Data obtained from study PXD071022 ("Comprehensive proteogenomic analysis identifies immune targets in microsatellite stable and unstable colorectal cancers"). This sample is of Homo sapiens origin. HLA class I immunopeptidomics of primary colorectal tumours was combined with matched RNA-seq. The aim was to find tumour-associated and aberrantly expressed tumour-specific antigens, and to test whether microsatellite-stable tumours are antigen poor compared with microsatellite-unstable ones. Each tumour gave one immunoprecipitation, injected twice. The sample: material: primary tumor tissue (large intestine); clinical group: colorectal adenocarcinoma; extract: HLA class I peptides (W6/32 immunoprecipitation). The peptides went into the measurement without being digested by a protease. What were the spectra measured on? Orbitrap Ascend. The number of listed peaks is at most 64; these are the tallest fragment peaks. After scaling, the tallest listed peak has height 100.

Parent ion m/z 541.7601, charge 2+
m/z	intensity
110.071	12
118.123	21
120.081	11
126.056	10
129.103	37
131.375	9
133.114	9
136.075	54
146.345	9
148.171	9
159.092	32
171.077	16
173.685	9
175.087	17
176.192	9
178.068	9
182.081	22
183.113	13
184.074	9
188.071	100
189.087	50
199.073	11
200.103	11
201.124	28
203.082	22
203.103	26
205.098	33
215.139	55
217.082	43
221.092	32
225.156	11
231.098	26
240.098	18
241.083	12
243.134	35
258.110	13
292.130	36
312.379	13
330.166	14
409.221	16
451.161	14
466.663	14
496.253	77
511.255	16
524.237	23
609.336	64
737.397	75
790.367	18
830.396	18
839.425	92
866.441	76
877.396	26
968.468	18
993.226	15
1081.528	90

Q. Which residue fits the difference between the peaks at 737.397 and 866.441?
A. Delta = 129.044; match: glutamate (E) (residue mass 129.043).

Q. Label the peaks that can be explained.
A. y1 = 182.081, y3 = 409.221, y4 = 496.253, y5 = 609.336, y6 = 737.397, y7 = 866.441, b2 = 217.082, b7 = 830.396, b2-H2O = 199.073, a2 = 189.087, immonium Y = 136.075

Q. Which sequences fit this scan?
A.
#1 SEEQLSRAY - 0.99

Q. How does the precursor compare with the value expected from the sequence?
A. By calculation the m/z is 541.7593, which means an error of +1.5 ppm.

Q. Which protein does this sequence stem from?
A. UV-stimulated scaffold protein A (UVSSA, Q2YD98), residues 35 to 43.

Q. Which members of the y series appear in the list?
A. y1, y3, y4, y5, y6 and y7.